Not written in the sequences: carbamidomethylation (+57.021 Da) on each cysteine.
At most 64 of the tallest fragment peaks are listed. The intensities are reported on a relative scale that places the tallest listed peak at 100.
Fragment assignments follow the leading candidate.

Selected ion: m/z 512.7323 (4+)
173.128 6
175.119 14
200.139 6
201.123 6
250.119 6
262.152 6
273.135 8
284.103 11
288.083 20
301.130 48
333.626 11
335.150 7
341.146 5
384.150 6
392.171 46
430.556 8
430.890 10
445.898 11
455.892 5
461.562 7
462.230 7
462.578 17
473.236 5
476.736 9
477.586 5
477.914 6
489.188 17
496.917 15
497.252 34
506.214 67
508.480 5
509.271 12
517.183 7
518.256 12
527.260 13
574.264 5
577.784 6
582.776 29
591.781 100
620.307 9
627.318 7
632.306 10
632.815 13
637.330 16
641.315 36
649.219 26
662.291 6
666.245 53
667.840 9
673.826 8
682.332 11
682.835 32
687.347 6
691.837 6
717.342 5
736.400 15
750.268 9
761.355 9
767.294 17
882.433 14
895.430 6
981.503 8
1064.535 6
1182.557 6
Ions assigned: y1 +R (175.119), y2 +C (335.150), y3 +G (392.171), y4 +N (506.214), y5 +C (666.245), y5^2+ (333.626), y6 +T (767.294), y6^2+ (384.150), b2 +YH (301.130), b5 +SSV (574.264), b6 +L (687.347), b8^2+ +HQ (476.736), b9^2+ +T (527.260), b10 +E (1182.557), b10^2+ (591.781), b11^2+ +V (641.315), b12^2+ +T (691.837), b12^3+ (461.562), y4-NH3 (489.188), y5-NH3 (649.219), y6-NH3 (750.268), b9-H2O^2+ (518.256), b10-H2O^2+ (582.776), b11-H2O^2+ (632.306), b12-H2O^2+ (682.835), a2 (273.135), prec-NH3^4+ (508.480), int VT-CO (173.128), int VT (201.123), b11-H2O^2+ isotope (632.815)
Candidates, best first:
#1 YHSSVLHQTEVTCNGCR 99%
Theoretical neutral mass: 2046.9000 Da | Matched intensity: 66% | Backbone bonds with an ion: 12 of 16 | Measured neutral mass: 2046.900 Da

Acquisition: This one is from Plasmodium berghei anka. Formaldehyde-fixed parasites lysed in RIPA, anti-HA magnetic bead immunoprecipitation, on-bead urea reduction/alkylation and trypsin digestion, C18 desalting; nanoLC-ESI-MS/MS DDA on Q Exactive Plus or Orbitrap Fusion Lumos, 90 min C18 gradient. Conditions of this sample: strain: ANKA; extract: anti-HA co-immunoprecipitation.